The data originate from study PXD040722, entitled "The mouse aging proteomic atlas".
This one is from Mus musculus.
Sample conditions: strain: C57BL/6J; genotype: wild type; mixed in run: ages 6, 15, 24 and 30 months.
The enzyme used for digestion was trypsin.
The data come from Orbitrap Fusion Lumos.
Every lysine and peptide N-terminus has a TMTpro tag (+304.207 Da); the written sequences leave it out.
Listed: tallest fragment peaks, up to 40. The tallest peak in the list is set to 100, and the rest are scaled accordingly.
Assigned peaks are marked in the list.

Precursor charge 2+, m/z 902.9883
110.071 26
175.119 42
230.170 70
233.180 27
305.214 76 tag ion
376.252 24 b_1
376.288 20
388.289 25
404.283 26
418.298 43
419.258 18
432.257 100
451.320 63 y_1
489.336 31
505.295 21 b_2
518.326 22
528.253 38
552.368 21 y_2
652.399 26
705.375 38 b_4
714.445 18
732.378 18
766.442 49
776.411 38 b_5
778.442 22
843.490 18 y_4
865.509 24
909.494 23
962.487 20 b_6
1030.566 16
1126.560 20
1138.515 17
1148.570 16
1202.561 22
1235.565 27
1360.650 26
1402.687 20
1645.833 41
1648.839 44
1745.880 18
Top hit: AEAEAWYQTK
How sure: very high
Other contenders: none close
Chemical formula: C70[13C]14H127N15[15N]4O24 | Precursor mass error: -1.8 ppm | Cleavages seen: 7 of 9 | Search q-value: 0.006 | Protein's organism: Mus musculus | Neutral mass: 1803.962 Da | Stretches of unproven order: A3-E4, Y7-Q8